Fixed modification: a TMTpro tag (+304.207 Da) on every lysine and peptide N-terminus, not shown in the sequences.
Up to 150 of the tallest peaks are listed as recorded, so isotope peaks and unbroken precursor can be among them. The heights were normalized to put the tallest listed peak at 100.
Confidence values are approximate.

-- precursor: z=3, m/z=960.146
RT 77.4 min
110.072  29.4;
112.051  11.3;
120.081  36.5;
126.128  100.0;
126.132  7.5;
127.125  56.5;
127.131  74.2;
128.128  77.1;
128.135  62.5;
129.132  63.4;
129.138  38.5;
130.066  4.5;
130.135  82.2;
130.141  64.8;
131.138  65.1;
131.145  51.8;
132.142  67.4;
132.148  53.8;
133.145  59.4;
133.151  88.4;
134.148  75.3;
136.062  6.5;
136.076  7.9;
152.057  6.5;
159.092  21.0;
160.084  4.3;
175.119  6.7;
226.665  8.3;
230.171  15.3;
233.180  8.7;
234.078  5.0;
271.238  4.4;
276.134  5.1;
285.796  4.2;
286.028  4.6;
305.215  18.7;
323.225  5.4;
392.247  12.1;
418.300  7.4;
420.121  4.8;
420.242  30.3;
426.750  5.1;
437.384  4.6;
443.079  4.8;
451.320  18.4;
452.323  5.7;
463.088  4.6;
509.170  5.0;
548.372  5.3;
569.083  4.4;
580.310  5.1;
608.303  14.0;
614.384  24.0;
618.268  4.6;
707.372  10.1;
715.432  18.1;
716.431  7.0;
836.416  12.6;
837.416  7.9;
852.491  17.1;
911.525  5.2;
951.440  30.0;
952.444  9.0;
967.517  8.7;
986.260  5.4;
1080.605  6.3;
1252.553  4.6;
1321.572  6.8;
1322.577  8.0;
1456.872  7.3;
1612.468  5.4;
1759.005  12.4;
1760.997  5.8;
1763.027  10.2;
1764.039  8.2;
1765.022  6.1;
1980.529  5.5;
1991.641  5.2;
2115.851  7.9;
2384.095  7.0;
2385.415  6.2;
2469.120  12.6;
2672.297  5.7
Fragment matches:
| m/z | ion |
|---|---|
| 451.320 | y1 |
| 614.384 | y2 |
| 715.432 | y3 |
| 852.491 | y4 |
| 426.750 | y4 2+ |
| 967.517 | y5 |
| 1080.605 | y6 |
| 420.242 | b1 |
| 608.303 | b3 |
| 707.372 | b4 |
| 836.416 | b5 |
| 951.440 | b6 |
| 1252.553 | b8 |
| 1321.572 | b9-H2O |
| 392.247 | a1 |
| 580.310 | a3 |
| 276.134 | internal FQ |
| 110.072 | immonium H |
| 120.081 | immonium F |
| 136.076 | immonium Y |
| 159.092 | immonium W |
| 305.215 | tag ion |
| 126.128 | reporter |
| 126.132 | reporter |
| 127.125 | reporter |
| 127.131 | reporter |
| 128.128 | reporter |
| 128.135 | reporter |
| 129.132 | reporter |
| 129.138 | reporter |
| 130.135 | reporter |
| 130.141 | reporter |
| 131.138 | reporter |
| 131.145 | reporter |
| 132.142 | reporter |
| 132.148 | reporter |
| 133.145 | reporter |
| 133.151 | reporter |
| 134.148 | reporter |
| 452.323 | y1 isotope |
| 716.431 | y3 isotope |
| 837.416 | b5 isotope |
| 952.444 | b6 isotope |
| 1322.577 | b9-H2O isotope |
Peptide matches:
* N[Deamidated]GMVEDWDSFQAILDHTYK, 0.99
Mods: deamidation on N1 | Chemical formula: C117[13C]14H194N26[15N]4O40S | Calculated monoisotopic mass: 2877.4140 Da | Bond coverage: 12 of 18 | From protein: Actin-like protein 6A (ACTL6A, O96019) | Protein positions: 90-108

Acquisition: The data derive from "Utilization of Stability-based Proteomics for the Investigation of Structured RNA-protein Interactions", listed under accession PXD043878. The origin of the sample is Homo sapiens. Sample details: strain: LNCaP; material: nuclear lysate. The proteins underwent trypsin digestion. Acquisition details: instrument Orbitrap Exploris 480, fragmentation HCD.